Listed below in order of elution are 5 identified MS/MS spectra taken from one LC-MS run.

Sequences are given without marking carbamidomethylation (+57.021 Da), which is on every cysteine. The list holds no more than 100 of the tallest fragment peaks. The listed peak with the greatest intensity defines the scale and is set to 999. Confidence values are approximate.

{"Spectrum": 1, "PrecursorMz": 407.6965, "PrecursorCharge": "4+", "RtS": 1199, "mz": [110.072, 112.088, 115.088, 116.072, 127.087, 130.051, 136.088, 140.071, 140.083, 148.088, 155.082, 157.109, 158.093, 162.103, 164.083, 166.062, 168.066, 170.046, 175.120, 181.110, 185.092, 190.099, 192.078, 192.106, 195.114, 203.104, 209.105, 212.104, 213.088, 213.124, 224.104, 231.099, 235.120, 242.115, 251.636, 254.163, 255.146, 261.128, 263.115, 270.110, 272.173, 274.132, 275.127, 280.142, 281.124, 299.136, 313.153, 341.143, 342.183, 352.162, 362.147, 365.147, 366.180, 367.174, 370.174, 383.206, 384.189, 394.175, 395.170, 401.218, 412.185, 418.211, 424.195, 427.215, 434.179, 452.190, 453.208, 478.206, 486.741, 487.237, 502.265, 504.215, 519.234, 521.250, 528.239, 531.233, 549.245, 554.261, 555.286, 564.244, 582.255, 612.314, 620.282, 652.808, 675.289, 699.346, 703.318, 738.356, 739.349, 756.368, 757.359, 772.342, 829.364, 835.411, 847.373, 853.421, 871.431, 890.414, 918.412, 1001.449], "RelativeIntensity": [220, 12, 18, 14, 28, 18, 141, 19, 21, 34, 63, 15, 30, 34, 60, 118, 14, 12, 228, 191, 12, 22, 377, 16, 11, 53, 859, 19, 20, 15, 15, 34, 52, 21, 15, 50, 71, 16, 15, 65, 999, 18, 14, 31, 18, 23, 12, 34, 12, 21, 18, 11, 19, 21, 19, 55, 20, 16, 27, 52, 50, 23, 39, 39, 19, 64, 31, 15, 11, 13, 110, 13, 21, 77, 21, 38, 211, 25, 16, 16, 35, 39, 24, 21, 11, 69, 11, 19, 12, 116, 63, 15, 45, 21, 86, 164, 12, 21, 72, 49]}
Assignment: AHPGN(+0.98)AAHPGSGATEPR, 0.99
Peaks accounted for: 272.173 -> y2, 209.105 -> b2, 175.120 -> y1, 110.072 -> Imm-H, 549.245 -> b6, 181.110 -> a2, 853.421 -> y9-H2O, 756.368 -> y8-H2O, 502.265 -> y4, 521.250 -> a6, 255.146 -> y2-NH3, 699.346 -> y7-H2O, 270.110 -> int PGN(+0.98), 757.359 -> y8-NH3, 155.082 -> int PG, 383.206 -> y3-H2O, 203.104 -> int TE-CO, 401.218 -> y3, 235.120 -> int HP, 412.185 -> int PGN(+0.98)AA, 254.163 -> y2-H2O, 427.215 -> y9-H2O^2, 612.314 -> y6-H2O, 531.233 -> b6-H2O, 231.099 -> int TE, 280.142 -> int AAH, 158.093 -> y1-NH3, 127.087 -> int PG-CO, 395.170 -> int N(+0.98)AAH, 620.282 -> b7, 299.136 -> int PGSG, 519.234 -> b12-H2O^2, 242.115 -> int PGS, 528.239 -> b12^2, 652.808 -> y14-H2O^2, 213.088 -> int TE-H2O, 370.174 -> int PGSGA, 555.286 -> y5-H2O, 192.106 -> y3-H2O^2, 251.636 -> y4^2, 478.206 -> b5, 224.104 -> int PGS-H2O, 157.109 -> y1-H2O, 275.127 -> b6^2, 112.088 -> Imm-R-NH3, 871.431 -> y9

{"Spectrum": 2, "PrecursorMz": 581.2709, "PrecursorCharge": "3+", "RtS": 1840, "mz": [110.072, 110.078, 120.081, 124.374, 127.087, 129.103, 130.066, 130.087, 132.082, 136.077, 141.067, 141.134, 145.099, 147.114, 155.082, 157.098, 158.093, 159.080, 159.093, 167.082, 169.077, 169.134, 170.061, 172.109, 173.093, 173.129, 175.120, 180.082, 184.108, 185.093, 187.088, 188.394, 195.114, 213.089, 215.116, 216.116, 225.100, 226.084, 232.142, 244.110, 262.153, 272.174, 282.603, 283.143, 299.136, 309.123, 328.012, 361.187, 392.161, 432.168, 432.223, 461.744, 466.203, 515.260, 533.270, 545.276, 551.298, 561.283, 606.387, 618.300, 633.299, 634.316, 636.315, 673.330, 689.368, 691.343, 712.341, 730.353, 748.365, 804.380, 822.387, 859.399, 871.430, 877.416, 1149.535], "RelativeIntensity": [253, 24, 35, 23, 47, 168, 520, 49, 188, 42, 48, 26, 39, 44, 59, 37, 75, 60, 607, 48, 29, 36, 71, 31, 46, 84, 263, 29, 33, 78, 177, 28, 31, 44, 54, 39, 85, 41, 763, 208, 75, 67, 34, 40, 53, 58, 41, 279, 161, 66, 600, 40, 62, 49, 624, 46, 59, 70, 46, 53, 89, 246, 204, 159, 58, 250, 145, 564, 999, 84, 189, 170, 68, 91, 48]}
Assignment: (+43.01)-GPSHSLGWEGGTTAEGR, 0.99
Peaks accounted for: 748.365 -> y8, 232.142 -> y2, 533.270 -> y5, 159.093 -> Imm-W, 432.223 -> y4, 730.353 -> y8-H2O, 361.187 -> y3, 175.120 -> y1, 110.072 -> Imm-H, 691.343 -> y7, 634.316 -> y6, 244.110 -> int GW, 859.399 -> y9-H2O, 673.330 -> y7-H2O, 877.416 -> y9, 225.100 -> int SH, 185.093 -> int PS, 158.093 -> y1-NH3, 155.082 -> int TA-H2O, 215.116 -> y2-NH3, 515.260 -> y5-H2O, 167.082 -> int PS-H2O, 173.093 -> int TA, 145.099 -> int TA-CO, 216.116 -> int GW-CO, 157.098 -> int PS-CO

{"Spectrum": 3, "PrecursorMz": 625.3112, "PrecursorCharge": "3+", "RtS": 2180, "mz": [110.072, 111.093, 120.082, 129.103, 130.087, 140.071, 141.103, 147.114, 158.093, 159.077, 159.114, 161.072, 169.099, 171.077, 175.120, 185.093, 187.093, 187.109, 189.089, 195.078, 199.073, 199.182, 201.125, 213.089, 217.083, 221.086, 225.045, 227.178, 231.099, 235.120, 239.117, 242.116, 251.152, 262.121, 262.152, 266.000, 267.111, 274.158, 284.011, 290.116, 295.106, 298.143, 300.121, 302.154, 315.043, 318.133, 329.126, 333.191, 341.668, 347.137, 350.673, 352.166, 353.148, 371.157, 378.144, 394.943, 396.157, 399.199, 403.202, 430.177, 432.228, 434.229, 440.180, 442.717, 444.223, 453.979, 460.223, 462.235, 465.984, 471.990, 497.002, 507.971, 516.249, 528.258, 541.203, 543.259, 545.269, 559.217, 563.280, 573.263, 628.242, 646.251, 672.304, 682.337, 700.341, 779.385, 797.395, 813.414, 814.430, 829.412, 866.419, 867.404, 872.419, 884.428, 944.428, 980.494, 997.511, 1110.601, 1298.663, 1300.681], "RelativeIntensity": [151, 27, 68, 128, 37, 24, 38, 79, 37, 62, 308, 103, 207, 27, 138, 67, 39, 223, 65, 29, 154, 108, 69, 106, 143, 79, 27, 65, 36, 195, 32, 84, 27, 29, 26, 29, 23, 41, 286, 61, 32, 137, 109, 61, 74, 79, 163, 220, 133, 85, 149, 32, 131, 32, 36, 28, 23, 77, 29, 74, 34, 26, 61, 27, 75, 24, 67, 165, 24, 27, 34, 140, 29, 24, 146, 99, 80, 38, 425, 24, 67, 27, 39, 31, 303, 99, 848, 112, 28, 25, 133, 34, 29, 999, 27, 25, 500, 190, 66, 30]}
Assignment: (+42.01)-VSETGTFLISPHTEASR, 0.90
Peaks accounted for: 884.428 -> y8, 797.395 -> y7, 997.511 -> y9, 563.280 -> y5, 700.341 -> y6, 333.191 -> y3, 235.120 -> int PH, 1110.601 -> y10, 462.235 -> y4, 199.073 -> int SE-H2O, 110.072 -> Imm-H, 350.673 -> y6^2, 217.083 -> int SE, 175.120 -> y1, 341.668 -> y6-H2O^2, 866.419 -> y8-H2O, 300.121 -> int SET-H2O, 199.182 -> int LI-CO, 213.089 -> int ET-H2O, 779.385 -> y7-H2O, 545.269 -> y5-H2O, 318.133 -> int SET, 399.199 -> y7^2, 444.223 -> y4-H2O, 201.125 -> a2, 120.082 -> Imm-F, 185.093 -> int SP, 189.089 -> int SE-CO, 227.178 -> int LI, 159.077 -> int TG, 158.093 -> y1-NH3, 231.099 -> int ET, 867.404 -> y8-NH3, 239.117 -> int HT, 682.337 -> y6-H2O, 442.717 -> y8^2, 262.152 -> y2, 980.494 -> y9-NH3

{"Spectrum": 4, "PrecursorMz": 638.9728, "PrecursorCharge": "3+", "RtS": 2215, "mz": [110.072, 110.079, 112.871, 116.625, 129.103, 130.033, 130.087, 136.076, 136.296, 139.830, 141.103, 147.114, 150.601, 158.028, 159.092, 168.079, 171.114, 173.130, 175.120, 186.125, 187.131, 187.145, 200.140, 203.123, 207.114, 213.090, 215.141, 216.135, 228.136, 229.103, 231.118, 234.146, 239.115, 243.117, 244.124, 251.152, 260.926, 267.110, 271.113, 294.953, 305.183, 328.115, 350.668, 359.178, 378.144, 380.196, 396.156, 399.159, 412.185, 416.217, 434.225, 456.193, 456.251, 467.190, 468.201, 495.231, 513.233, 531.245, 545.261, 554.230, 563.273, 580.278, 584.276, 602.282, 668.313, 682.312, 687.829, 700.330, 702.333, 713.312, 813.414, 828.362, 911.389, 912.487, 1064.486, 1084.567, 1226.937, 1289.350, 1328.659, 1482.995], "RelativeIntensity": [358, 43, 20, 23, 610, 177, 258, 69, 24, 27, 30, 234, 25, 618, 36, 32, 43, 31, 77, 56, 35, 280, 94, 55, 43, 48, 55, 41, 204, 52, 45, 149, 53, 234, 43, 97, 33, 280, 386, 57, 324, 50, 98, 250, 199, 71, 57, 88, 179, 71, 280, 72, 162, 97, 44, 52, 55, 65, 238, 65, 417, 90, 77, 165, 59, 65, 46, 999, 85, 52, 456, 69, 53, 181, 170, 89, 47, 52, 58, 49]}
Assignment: CLQGKDETAVLHEEASK, 0.90
Peaks accounted for: 700.330 -> y6, 129.103 -> y1-H2O, 813.414 -> y7, 563.273 -> y5, 110.072 -> Imm-H, 305.183 -> y3, 434.225 -> y4, 267.110 -> int HE, 130.087 -> y1-NH3, 545.261 -> y5-H2O, 147.114 -> y1, 378.144 -> int HEE-H2O, 912.487 -> y8, 234.146 -> y2, 350.668 -> y6^2, 251.152 -> int LH, 467.190 -> int HEEA, 1084.567 -> y10, 702.333 -> b6, 416.217 -> y4-H2O, 380.196 -> int LHE, 682.312 -> y6-H2O, 396.156 -> int HEE, 186.125 -> int GK, 239.115 -> int HE-CO, 171.114 -> int AV, 216.135 -> y2-H2O

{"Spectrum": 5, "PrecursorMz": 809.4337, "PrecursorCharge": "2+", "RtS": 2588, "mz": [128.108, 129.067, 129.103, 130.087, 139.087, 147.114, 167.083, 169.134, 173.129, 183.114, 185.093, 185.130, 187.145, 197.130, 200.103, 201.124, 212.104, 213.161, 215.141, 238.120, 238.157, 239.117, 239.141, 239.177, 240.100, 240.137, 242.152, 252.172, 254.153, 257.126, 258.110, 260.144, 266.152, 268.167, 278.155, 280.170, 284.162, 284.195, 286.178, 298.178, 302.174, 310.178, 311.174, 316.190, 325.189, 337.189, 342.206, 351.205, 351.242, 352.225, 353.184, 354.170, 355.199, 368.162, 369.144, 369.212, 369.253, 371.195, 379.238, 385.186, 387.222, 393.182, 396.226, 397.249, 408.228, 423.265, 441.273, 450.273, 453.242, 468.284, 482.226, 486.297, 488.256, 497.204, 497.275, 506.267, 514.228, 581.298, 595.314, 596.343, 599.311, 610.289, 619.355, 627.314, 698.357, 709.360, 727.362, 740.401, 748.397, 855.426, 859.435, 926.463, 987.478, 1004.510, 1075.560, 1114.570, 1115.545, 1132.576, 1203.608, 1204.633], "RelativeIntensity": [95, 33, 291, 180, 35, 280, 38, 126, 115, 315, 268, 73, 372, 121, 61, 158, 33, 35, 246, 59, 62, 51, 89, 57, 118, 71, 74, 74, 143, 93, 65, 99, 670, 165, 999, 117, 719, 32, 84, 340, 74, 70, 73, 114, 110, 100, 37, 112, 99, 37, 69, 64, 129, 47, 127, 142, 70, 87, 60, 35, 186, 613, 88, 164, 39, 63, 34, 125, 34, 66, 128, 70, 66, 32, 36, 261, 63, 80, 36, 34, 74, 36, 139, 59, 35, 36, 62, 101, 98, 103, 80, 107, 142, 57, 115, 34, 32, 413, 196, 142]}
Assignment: VTTLAGAQQELLN(+0.98)MK, 0.99
Peaks accounted for: 278.155 -> y2, 284.162 -> b3-H2O, 393.182 -> y3, 1132.576 -> y10, 187.145 -> int TL-CO, 298.178 -> int TTL-H2O, 183.114 -> b2-H2O, 129.103 -> y1-H2O, 147.114 -> y1, 506.267 -> y4, 215.141 -> int TL, 1203.608 -> y11, 130.087 -> y1-NH3, 268.167 -> int TLA-H2O, 397.249 -> b4-H2O, 201.124 -> b2, 987.478 -> y8-NH3, 619.355 -> y5, 197.130 -> int TL-H2O, 240.100 -> int QE-H2O, 173.129 -> a2, 1075.560 -> y9, 316.190 -> int TTL, 260.144 -> y2-H2O, 748.397 -> y6, 257.126 -> int QQ, 371.195 -> int QEL, 286.178 -> int TLA, 859.435 -> y7-NH3, 242.152 -> int LAG, 302.174 -> b3, 185.130 -> int LA, 486.297 -> b5, 353.184 -> int QEL-H2O, 488.256 -> y4-H2O, 468.284 -> b5-H2O, 258.110 -> int QE, 200.103 -> int AQ, 1004.510 -> y8, 342.206 -> int LLN(+0.98), 385.186 -> int GAQQ, 1114.570 -> y10-H2O, 596.343 -> b7-H2O, 129.067 -> int AG, 1115.545 -> y10-NH3

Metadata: Species sampled: Homo sapiens. Proteolysis: trypsin. The fragmentation method was HCD.